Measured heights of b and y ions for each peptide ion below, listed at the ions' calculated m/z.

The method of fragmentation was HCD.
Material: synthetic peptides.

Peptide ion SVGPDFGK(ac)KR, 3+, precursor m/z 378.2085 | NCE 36
175.119 48 y1
187.108 20 b2
265.674 8 y4²⁺
303.214 14 y2
339.208 31 y5²⁺
396.722 8 y6²⁺
445.248 19 y7²⁺
473.319 12 y3
473.759 8 y8²⁺
530.341 100 y4
677.409 100 y5
792.436 99 y6
889.489 2 y7

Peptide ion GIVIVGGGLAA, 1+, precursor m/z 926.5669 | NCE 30
161.092 1 y2
171.113 11 b2
270.181 100 b3
274.176 1 y3
383.265 55 b4
482.334 14 b5
539.355 5 b6
544.309 9 y7
596.377 6 b7
653.398 22 b8
657.393 3 y8
766.482 7 b9
837.519 3 b10

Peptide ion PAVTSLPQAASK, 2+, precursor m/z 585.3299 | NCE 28
147.113 3 y1
169.097 93 b2
234.145 9 y2
268.166 42 b3
305.182 5 y3
369.213 16 b4
376.219 7 y4
456.245 6 b5
504.278 2 y5
569.329 7 b6
601.330 86 y6
714.414 19 y7
794.441 2 b8
801.446 48 y8
865.478 2 b9
902.494 100 y9
936.515 2 b10
1001.563 68 y10
1072.600 31 y11

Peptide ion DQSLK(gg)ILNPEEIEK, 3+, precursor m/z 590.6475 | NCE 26
147.113 5 y1
244.093 33 b2
331.125 5 b3
343.677 4 b5²⁺
372.692 43 y6²⁺
389.239 3 y3
429.714 7 y7²⁺
444.209 4 b4
456.761 3 b7²⁺
518.282 4 y4
562.309 2 b9²⁺
647.325 5 y5
663.867 21 y10²⁺
686.347 11 b5
720.409 11 y11²⁺
744.377 100 y6
763.925 35 y12²⁺
799.431 18 b6
858.420 53 y7
912.515 8 b7
971.504 24 y8
1026.558 3 b8
1084.589 13 y9

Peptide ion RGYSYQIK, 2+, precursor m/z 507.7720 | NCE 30
147.113 42 y1
260.197 25 y2
314.148 3 b5²⁺
377.193 3 b3
378.177 6 b6²⁺
464.225 21 b4
627.289 49 b5
755.347 100 b6
858.436 3 y7
868.431 28 b7

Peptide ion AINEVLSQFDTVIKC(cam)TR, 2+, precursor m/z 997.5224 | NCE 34
175.119 12 y1
185.128 18 b2
276.167 8 y2
299.171 42 b3
428.214 69 b4
436.197 23 y3
527.282 28 b5
564.292 33 y4
640.366 7 b6
677.376 25 y5
677.843 8 y11²⁺
734.385 9 y12²⁺
776.445 10 y6
783.919 6 y13²⁺
877.492 53 y7
905.462 8 y15²⁺
992.519 33 y8
1139.588 50 y9
1267.646 32 y10
1354.678 100 y11
1467.762 82 y12
1566.831 15 y13

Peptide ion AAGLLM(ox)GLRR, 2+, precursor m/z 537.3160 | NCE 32
143.081 22 b2
175.119 100 y1
200.103 46 b3
313.187 45 b4
381.226 9 y6²⁺
426.271 10 b5
437.768 5 y7²⁺
466.279 17 y8²⁺
501.326 18 y4
501.797 14 y9²⁺
630.328 5 b7
648.361 7 y5
761.445 9 y6
899.513 22 b9

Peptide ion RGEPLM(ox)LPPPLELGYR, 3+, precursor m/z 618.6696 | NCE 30
175.119 5 y1
277.158 9 b5²⁺
343.172 11 b3
350.676 63 b6²⁺
395.204 5 y3
407.218 10 b7²⁺
424.237 19 y7²⁺
440.225 11 b4
455.744 5 b8²⁺
472.764 73 y8²⁺
508.288 10 y4
521.290 83 y9²⁺
553.309 72 b5
609.339 2 b11²⁺
637.330 13 y5
700.345 85 b6
750.414 12 y6
813.429 78 b7
847.467 65 y7
910.482 2 b8
944.520 87 y8
1041.573 100 y9
1154.657 7 y10

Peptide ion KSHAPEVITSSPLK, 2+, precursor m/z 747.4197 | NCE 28
147.113 7 y1
216.134 2 b2
260.197 1 y2
353.193 16 b3
357.250 23 y3
424.230 52 b4
444.282 7 y4
482.267 1 b9²⁺
531.314 5 y5
535.808 2 y10²⁺
569.299 2 b11²⁺
571.327 2 y11²⁺
617.825 3 b12²⁺
632.361 9 y6
639.856 50 y12²⁺
650.326 2 b6
674.367 7 b13²⁺
683.372 35 y13²⁺
745.445 8 y7
749.394 4 b7
844.514 4 y8
862.478 5 b8
963.526 1 b9
973.556 2 y9
1050.558 2 b10
1070.609 100 y10
1137.590 8 b11
1141.646 25 y11
1278.705 3 y12
1347.727 2 b13
1365.737 2 y13

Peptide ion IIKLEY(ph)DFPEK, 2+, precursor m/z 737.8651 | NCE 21
147.113 8 y1
227.175 11 b2
355.270 13 b3
373.208 26 y3
468.354 10 b4
520.277 40 y4
597.397 9 b5
624.781 100 y9²⁺
681.323 17 y10²⁺
840.427 3 b6
878.333 11 y6
955.454 32 b7
1007.376 18 y7
1102.522 16 b8
1120.460 55 y8
1248.555 13 y9
1328.617 3 b10

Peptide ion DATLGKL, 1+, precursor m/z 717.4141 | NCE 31
187.071 17 b2
260.197 49 y2
288.119 100 b3
317.218 71 y3
401.203 11 b4
430.302 37 y4
458.225 17 b5
531.350 20 y5
586.320 7 b6
602.387 11 y6

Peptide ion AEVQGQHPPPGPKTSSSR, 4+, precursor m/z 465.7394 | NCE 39
175.119 9 y1
201.087 38 b2
262.151 1 y2
300.155 3 b3
333.182 3 y6²⁺
349.183 14 y3
370.868 1 y11³⁺
381.709 8 y7²⁺
410.220 9 y8²⁺
416.555 4 y12³⁺
436.215 14 y4
458.746 47 y9²⁺
459.241 20 y13³⁺
478.248 1 y14³⁺
507.272 100 y10²⁺
520.934 1 y15³⁺
521.259 1 b10²⁺
537.263 35 y5
553.957 1 y16³⁺
555.799 72 y11²⁺
624.328 3 y12²⁺
665.358 12 y6
716.868 4 y14²⁺
762.410 8 y7
819.432 15 y8
916.485 39 y9
1013.537 19 y10
1110.590 24 y11

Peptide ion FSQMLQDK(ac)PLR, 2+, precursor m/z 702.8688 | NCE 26
175.119 13 y1
235.108 7 b2
288.203 1 y2
363.166 31 b3
385.256 55 y3
399.727 1 y6²⁺
456.269 7 y7²⁺
494.207 19 b4
521.789 2 y8²⁺
555.361 34 y4
585.819 20 y9²⁺
607.291 14 b5
629.335 7 y10²⁺
670.388 52 y5
735.349 3 b6
798.447 100 y6
911.531 85 y7
1020.482 6 b8
1042.571 71 y8
1170.630 13 y9
1230.619 2 b10
1257.662 6 y10